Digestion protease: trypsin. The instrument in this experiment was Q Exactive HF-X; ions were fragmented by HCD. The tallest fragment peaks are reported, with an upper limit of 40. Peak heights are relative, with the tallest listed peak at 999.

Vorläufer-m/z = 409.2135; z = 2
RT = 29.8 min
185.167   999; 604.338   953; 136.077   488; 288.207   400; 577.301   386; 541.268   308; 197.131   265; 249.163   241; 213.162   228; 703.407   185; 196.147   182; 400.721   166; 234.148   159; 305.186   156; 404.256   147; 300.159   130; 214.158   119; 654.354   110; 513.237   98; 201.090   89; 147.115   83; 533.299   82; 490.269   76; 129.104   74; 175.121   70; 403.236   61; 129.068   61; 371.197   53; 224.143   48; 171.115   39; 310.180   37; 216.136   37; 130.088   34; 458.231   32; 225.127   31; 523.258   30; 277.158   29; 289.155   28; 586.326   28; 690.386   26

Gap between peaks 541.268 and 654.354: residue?
The interval measures 113.086 and matches leucine or isoleucine (L/I), residue mass 113.084.

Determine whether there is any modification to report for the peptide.
Negative.

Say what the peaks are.
147.12 = y1 +K | 310.18 = y2 +Y | 541.27 = y5 +GSS | 654.35 = y6 +L | 277.16 = b2 +YL | 129.10 = y1-H2O | 130.09 = y1-NH3 | 523.26 = y5-H2O | 249.16 = a2 | 136.08 = Y immonium

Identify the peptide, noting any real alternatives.
YLGSSYK - very strong, 98%
Apparently also in the isolation window: LVAEVASK, charge 2, m/z 408.75; its peaks: 213.16 = b2 | 234.15 = y2 | 305.19 = y3 | 404.26 = y4 | 533.30 = y5 | 604.34 = y6 | 703.41 = y7